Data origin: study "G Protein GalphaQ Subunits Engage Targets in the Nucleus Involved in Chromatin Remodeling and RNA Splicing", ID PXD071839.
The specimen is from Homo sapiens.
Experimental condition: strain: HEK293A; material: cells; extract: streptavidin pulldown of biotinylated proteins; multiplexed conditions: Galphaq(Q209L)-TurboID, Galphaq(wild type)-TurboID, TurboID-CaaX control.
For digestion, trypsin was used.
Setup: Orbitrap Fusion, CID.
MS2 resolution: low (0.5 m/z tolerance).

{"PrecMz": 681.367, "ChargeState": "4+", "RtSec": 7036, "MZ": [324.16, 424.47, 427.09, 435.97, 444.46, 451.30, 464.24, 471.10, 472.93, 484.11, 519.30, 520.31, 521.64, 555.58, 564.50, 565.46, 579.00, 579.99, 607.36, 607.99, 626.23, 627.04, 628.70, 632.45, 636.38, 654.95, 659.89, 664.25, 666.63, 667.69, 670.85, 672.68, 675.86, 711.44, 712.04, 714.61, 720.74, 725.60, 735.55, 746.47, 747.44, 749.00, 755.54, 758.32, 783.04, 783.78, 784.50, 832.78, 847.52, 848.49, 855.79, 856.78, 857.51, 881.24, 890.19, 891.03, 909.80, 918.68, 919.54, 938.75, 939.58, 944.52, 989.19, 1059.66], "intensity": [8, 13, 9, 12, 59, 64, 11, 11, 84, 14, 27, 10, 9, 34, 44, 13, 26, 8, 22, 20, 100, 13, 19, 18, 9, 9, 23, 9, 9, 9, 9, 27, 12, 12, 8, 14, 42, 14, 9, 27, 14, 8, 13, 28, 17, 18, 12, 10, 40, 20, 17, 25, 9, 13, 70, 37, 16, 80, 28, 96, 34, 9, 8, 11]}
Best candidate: (+304.21)-VDINTPDVDVHGPDWH(+57.02)LK(+304.21)
Match probability: 65%
Other contenders: (+304.21)-VDINTPDVDVHGPD(+57.02)WHLK(+304.21) (5%)
Positional isomers that this scan does not fully resolve.
Measured neutral mass: 2721.439 Da
Matched peaks under the best match:
y1 451.30
y2 564.50
y6++ 579.00
y7++ 607.36
y8++ 675.86
y9++ 725.60
y10++ 783.04
y11+++ 555.58
y13++ 938.75
y13+++ 626.23
y14++ 989.19
b2 519.30
b3 632.45
b4 746.47
b5 847.52
b11++ 755.54
b16+++ 720.74
y4++ or b6++ 472.93
y11++ or b13++ 832.78
y12++ or b14++ 890.19
b6 or y4 944.52
y5 or b7 1059.66
b2 isotope 520.31
y2 isotope 565.46
b4 isotope 747.44
b5 isotope 848.49